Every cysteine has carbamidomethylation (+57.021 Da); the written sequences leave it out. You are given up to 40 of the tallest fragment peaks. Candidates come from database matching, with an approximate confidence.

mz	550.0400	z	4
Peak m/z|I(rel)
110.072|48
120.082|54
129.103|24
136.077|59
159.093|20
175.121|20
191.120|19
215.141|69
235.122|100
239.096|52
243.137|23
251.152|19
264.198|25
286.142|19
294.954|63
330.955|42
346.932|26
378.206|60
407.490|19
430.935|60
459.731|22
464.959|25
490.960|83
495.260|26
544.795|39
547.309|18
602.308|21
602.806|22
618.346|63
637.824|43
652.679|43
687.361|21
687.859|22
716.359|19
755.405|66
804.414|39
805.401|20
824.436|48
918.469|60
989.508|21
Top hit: LEPHIYAVADVAYHAMLQR
Match probability: 99%
Competing matches: none
Error: +7.2 ppm | Share of listed intensity explained: 62% | Measured neutral mass: 2196.131 Da | Residues whose order the peaks leave open: L1-E2, P3-I5, Y6-A7, M16-Q18
Annotated peaks:
235.122 internal PH
215.141 a2
755.405 y6
618.346 y5
918.469 y7
378.206 y6 2+
136.077 immonium Y
824.436 b7
110.072 immonium H
637.824 y11 2+
804.414 y14 2+
544.795 y9 2+
495.260 y8 2+
243.137 b2
459.731 y7 2+
687.859 y12 2+ M+1
602.806 y10 2+ M+1
687.361 y12 2+
989.508 y8
602.308 y10 2+
175.121 y1
251.152 internal HI
286.142 internal VAD
547.309 y4

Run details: Sample source (organism): Homo sapiens. Protease: trypsin. Method used for fragmentation: HCD.